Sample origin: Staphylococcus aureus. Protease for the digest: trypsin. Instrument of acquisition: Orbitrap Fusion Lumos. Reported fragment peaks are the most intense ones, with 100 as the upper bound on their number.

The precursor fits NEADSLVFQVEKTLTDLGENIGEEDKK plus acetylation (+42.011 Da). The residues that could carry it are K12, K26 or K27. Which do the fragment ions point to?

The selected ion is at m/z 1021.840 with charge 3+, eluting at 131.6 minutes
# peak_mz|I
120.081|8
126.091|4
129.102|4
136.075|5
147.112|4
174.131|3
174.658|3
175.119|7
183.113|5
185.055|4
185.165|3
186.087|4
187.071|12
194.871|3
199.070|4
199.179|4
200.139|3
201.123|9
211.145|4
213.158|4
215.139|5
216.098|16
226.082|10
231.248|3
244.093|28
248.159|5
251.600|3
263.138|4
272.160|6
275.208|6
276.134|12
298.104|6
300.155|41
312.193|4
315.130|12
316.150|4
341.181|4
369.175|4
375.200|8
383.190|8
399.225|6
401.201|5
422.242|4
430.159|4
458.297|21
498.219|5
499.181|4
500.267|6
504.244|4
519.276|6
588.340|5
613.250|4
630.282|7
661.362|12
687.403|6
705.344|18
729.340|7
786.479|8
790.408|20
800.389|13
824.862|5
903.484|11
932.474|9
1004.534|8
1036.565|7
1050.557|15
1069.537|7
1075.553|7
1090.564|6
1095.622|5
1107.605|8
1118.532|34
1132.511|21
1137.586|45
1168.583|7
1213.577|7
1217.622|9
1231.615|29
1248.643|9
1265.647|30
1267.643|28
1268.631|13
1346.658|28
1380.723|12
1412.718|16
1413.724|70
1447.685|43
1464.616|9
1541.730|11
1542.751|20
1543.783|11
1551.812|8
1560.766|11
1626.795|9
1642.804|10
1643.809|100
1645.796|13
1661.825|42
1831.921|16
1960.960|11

The modification is on K12: NEADSLVFQVEK[Acetyl]TLTDLGENIGEEDKK. The evidence from y10 at 1118.532, y13 at 1447.685 and y15 at 1661.825 fits K12 and not K26. Judged by y10 at 1118.532, y13 at 1447.685 and y15 at 1661.825, the fit is to K12 and not to K27.

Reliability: high, 90%
Ions assigned:
147.112,y1
275.208,y2
519.276,y4
705.344,y6
932.474,y8
1118.532,y10
1231.615,y11
1346.658,y12
1447.685,y13
1560.766,y14
1661.825,y15
1831.921,y16
1960.960,y17
1217.622,y21^2
244.093,b2
315.130,b3
430.159,b4
630.282,b6
729.340,b7
129.102,y1-H2O
316.150,y5-NH3^2
401.201,y7-NH3^2
1542.751,y14-H2O
1643.809,y15-H2O
1265.647,y22-NH3^2
226.082,b2-H2O
298.104,b3-NH3
499.181,b5-H2O
613.250,b6-NH3
800.389,b14-NH3^2
216.098,a2
183.113,internal SL-H2O
185.165,internal LV-CO
187.071,internal AD
201.123,internal SL
213.158,internal LV
215.139,internal TL
272.160,internal K[Acetyl]T
276.134,internal FQ
300.155,internal EK[Acetyl]
375.200,internal VFQ
399.225,internal VEK[Acetyl]
504.244,internal FQVE
120.081,imm F
126.091,imm K(ac)-NH3